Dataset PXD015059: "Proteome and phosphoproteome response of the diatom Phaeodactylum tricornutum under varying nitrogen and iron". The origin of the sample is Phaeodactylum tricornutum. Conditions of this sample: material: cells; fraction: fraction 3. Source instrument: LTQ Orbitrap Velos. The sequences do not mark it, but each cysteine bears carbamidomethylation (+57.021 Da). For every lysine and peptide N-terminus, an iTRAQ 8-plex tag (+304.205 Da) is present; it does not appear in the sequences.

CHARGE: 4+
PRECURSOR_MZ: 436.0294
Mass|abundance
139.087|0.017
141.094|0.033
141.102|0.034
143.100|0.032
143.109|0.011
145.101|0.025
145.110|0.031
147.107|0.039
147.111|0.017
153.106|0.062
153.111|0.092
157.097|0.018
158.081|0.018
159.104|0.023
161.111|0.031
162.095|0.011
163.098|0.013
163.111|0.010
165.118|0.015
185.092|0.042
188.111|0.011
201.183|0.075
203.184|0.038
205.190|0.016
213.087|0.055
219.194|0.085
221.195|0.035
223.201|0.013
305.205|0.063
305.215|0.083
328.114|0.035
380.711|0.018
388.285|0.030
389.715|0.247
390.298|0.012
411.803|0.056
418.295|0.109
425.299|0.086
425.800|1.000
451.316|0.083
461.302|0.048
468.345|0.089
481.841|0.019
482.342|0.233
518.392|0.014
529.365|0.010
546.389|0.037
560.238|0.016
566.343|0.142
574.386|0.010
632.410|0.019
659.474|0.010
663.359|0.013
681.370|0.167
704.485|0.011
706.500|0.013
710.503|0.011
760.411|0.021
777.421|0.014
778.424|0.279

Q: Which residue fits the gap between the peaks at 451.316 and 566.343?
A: The observed gap, 115.027, agrees with the residue mass of aspartate (D), 115.027.

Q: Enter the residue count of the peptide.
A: Its length is 7 residues.

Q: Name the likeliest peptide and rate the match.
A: IKIPDDK
Estimated confidence: 99%

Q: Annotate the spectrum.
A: 185.092 [internal PD-CO], 213.087 [internal PD], 305.215 [intact tag], 328.114 [internal PDD], 380.711 [y4-H2O^2+], 389.715 [y4^2+], 390.298 [a1], 418.295 [b1], 425.800 [b2^2+], 451.316 [y1], 482.342 [b3^2+], 518.392 [internal KI-CO], 546.389 [internal KI], 566.343 [y2], 663.359 [y3-H2O], 681.370 [y3], 760.411 [y4-H2O], 778.424 [y4]

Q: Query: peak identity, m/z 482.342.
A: That's b3^2+ at m/z 482.342, in other words the first 3 residues (IKI), charge 2+.

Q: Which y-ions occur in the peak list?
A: y1, y2, y3 and y4.

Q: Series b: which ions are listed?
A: b1, b2 and b3.